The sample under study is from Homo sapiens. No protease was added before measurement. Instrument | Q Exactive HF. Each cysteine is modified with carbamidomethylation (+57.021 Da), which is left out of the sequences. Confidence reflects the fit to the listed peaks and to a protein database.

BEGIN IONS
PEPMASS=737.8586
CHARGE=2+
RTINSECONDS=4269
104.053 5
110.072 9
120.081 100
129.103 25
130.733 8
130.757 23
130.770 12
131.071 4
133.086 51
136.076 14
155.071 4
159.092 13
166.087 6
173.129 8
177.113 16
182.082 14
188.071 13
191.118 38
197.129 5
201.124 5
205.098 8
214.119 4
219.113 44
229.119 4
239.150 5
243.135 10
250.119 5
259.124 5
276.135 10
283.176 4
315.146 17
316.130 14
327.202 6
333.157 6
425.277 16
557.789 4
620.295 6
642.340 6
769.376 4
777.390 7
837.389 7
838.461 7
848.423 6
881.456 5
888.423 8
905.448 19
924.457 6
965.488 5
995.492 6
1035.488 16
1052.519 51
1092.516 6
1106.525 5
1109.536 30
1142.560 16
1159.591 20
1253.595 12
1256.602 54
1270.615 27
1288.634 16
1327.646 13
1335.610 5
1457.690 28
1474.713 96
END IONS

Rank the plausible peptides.
FAFGSKDKNFQW, probability 99%

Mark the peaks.
120.081: immonium F | 159.092: immonium W | 191.118: a2 | 205.098: y1 | 219.113: b2 | 276.135: FQ internal | 315.146: y2-H2O | 316.130: y2-NH3 | 333.157: y2 | 620.295: y10-NH3++ | 837.389: y6 | 881.456: b8 | 965.488: y7 | 995.492: b9 | 1035.488: y8-NH3 | 1052.519: y8 | 1092.516: y9-NH3 | 1109.536: y9 | 1142.560: b10 | 1253.595: b11-NH3 | 1256.602: y10 | 1270.615: b11 | 1327.646: y11 | 1474.713: prec

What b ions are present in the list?
b2, b8, b9, b10 and b11.